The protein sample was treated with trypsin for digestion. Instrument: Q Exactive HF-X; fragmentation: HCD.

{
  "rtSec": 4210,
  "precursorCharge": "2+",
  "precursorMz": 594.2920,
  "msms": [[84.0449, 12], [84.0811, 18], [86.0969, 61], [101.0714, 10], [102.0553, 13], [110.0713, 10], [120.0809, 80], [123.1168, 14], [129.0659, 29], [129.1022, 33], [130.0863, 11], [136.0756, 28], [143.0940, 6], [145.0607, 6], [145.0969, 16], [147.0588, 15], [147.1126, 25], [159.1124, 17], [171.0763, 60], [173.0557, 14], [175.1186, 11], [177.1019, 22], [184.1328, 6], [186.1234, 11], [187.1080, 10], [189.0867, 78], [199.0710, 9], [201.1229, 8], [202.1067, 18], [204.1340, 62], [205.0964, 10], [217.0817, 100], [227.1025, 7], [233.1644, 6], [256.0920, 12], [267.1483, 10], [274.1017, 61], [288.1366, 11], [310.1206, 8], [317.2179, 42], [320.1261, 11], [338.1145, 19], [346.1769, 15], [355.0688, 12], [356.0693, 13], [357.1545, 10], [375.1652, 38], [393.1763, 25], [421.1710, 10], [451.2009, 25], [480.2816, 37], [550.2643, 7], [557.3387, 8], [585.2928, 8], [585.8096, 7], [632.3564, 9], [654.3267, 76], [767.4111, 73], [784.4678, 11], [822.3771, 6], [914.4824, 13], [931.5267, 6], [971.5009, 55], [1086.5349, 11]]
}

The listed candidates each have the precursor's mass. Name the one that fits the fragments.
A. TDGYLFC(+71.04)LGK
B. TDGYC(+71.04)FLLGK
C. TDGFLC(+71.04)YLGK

C, which is TDGFLC(+71.04)YLGK. Matched fragment ions of the b and y series: 8 for A, 8 for B and 12 for C.

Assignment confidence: probable
Peak annotations: 84.0811 -> imm(K-NH3) | 86.0969 -> imm(L/I) | 120.0809 -> imm(F) | 129.1022 -> y1-H2O | 130.0863 -> y1-NH3 | 136.0756 -> imm(Y) | 145.0607 -> DG-CO internal | 147.1126 -> y1 | 173.0557 -> DG internal | 177.1019 -> GF-CO internal | 186.1234 -> y2-H2O | 187.1080 -> y2-NH3 | 189.0867 -> a2 | 199.0710 -> b2-H2O | 204.1340 -> y2 | 205.0964 -> GF internal | 217.0817 -> b2 | 256.0920 -> b3-H2O | 274.1017 -> b3 | 288.1366 -> LC(+71.04) internal | 310.1206 -> C(+71.04)Y-CO internal | 317.2179 -> y3 | 320.1261 -> DGF internal | 338.1145 -> C(+71.04)Y internal | 393.1763 -> a4 | 421.1710 -> b4 | 451.2009 -> LC(+71.04)Y internal | 480.2816 -> y4 | 654.3267 -> y5 | 767.4111 -> y6 | 914.4824 -> y7 | 971.5009 -> y8 | 1086.5349 -> y9